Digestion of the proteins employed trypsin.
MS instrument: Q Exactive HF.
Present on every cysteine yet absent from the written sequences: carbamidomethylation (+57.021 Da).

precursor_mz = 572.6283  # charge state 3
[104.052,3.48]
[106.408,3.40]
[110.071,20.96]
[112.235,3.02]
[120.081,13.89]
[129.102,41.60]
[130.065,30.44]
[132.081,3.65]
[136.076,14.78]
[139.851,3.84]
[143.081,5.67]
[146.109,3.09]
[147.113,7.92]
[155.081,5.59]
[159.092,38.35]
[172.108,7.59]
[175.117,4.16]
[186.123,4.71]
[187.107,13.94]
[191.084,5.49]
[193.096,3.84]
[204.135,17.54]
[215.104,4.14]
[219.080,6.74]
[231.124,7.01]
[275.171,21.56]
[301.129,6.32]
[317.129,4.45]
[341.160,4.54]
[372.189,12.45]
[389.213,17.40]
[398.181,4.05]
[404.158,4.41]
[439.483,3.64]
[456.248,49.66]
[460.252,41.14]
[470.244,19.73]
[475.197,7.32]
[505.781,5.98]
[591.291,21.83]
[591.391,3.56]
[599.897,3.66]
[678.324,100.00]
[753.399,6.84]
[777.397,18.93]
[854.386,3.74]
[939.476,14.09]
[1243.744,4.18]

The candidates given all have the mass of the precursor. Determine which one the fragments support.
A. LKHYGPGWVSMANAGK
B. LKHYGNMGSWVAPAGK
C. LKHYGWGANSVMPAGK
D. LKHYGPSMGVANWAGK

A fits best. Ion matches (b and y): 11 for A, 3 for B, 3 for C and 3 for D.

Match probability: 99%
What each peak is: 147.113: y1 | 204.135: y2 | 275.171: y3 | 389.213: y4 | 460.252: y5 | 591.291: y6 | 678.324: y7 | 777.397: y8 | 753.399: b7 | 939.476: b8 | 470.244: b8 2+ | 129.102: y1-H2O | 186.123: y2-H2O | 187.107: y2-NH3 | 372.189: y4-NH3 | 155.081: int GP | 191.084: int SM-CO | 219.080: int SM | 301.129: int HY | 317.129: int MAN | 341.160: int PGW | 398.181: int GPGW | 404.158: int SMAN | 104.052: imm. M | 110.071: imm. H | 136.076: imm. Y | 159.092: imm. W